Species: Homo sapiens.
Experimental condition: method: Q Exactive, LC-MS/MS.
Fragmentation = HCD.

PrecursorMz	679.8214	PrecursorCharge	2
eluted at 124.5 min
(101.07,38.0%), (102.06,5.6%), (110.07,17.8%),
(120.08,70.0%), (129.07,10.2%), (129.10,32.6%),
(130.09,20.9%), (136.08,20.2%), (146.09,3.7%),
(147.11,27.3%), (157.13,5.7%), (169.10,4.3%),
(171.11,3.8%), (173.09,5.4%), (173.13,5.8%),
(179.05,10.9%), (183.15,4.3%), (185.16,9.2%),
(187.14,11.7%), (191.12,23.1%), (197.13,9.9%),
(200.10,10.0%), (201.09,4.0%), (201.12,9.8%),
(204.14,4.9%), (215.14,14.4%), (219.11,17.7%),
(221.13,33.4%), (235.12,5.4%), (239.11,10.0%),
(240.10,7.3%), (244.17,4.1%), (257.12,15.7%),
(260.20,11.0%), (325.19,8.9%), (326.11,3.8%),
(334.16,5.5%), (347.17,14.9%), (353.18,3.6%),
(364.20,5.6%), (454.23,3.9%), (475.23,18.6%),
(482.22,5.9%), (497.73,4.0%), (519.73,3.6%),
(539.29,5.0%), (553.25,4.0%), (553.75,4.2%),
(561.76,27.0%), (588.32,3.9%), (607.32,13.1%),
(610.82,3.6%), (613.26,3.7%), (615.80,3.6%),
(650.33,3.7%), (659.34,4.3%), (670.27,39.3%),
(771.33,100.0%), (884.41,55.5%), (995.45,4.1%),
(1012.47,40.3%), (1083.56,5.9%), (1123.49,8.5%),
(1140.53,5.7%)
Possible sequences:
1. FAQQITGMRFC[+57.0215], probability 99%
Modifications: carbamidomethylation on C11; Formula: C59H91N17O16S2; Theoretical neutral mass: 1357.6271 Da; Mass error: +0.8 ppm; Matched intensity: 62%; Precursor neutral mass: 1357.628 Da; Stretches of unproven order: F1-A2
What each peak is: 101.07 -> Q immonium, 120.08 -> F immonium, 179.05 -> y1, 187.14 -> IT-CO internal, 191.12 -> a2, 197.13 -> IT-H2O internal, 200.10 -> AQ internal, 215.14 -> IT internal, 219.11 -> b2, 257.12 -> QQ internal, 326.11 -> y2, 347.17 -> b3, 475.23 -> b4, 482.22 -> y3, 497.73 -> y8-H2O²⁺, 561.76 -> y9-H2O²⁺, 588.32 -> b5, 613.26 -> y4, 670.27 -> y5, 771.33 -> y6, 884.41 -> y7, 995.45 -> y8-NH3, 1012.47 -> y8, 1123.49 -> y9-NH3, 1140.53 -> y9